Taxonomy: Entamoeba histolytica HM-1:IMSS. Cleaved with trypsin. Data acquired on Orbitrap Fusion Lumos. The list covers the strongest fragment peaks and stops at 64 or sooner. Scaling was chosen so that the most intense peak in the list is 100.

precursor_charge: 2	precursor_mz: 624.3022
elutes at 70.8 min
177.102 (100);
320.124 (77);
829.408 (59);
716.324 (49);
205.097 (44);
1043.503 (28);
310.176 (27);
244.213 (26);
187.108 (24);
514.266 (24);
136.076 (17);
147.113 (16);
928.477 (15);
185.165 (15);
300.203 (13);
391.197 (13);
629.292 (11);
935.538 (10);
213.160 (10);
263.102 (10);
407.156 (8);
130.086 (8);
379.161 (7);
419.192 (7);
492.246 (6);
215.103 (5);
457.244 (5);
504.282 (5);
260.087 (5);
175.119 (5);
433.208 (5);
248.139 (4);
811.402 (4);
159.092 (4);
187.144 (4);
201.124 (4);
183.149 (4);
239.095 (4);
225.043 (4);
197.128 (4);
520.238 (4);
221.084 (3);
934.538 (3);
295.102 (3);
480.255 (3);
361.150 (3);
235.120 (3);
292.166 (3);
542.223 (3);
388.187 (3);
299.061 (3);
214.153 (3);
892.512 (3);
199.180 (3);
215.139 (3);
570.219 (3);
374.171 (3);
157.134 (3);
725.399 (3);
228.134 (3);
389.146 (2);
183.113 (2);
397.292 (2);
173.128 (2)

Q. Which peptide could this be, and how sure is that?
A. GFDVLSDGFYK
Estimated probability: 0.99
Next best: none found

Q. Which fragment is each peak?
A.
y_1	147.113
y_2	310.176
y_3	457.244
y_4	514.266
y_5	629.292
y_6	716.324
y_7	829.408
y_8	928.477
y_9	1043.503
b_2	205.097
b_3	320.124
b_4	419.192
y_1-NH3	130.086
y_2-H2O	292.166
y_7-H2O	811.402
a_2	177.102
a_4	391.197
LS-CO internal	173.128
LS-H2O internal	183.113
VL-CO internal	185.165
DV-CO internal	187.108
LS internal	201.124
VL internal	213.160
DV internal	215.103
SDG internal	260.087
FD internal	263.102
SDGF internal	407.156
immonium Y	136.076